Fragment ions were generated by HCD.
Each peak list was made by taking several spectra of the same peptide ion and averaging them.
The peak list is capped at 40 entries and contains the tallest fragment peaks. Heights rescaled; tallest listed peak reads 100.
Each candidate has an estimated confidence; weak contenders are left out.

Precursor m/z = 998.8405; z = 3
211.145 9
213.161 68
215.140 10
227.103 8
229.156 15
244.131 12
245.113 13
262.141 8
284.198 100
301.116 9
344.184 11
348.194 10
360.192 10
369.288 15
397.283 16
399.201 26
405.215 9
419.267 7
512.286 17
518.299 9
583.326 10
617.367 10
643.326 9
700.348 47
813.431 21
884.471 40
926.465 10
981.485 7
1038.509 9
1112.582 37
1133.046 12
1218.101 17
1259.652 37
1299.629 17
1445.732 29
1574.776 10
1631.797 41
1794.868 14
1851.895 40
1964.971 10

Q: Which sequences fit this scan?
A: IVALYGLGDQLGYGEWFLDALGMLHDK (0.99)

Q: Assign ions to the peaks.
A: b3 at 284.198, b2 at 213.161, y6 at 700.348, y14 at 1631.797, y8 at 884.471, y16 at 1851.895, y10 at 1112.582, y11 at 1259.652, y12 at 1445.732, y3 at 399.201, y7 at 813.431, y23++ at 1299.629, y4 at 512.286, y22++ at 1218.101, b4 at 397.283, a4 at 369.288, y15 at 1794.868, y2-NH3 at 245.113, y2-H2O at 244.131, y20++ at 1133.046, y17 at 1964.971, internal ALY at 348.194, y13 at 1574.776, b6 at 617.367, internal GDQ at 301.116, y5 at 643.326, internal ALYG at 405.215, y18-NH3++ at 1038.509, y2 at 262.141, y9-H2O at 981.485

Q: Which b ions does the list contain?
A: b2, b3, b4 and b6.

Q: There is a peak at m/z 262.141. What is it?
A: The signal at m/z 262.141 corresponds to y2, namely the last 2 residues (DK), charge 1+.

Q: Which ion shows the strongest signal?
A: mz=284.198; ion=b3; description=the first 3 residues (IVA), charge 1+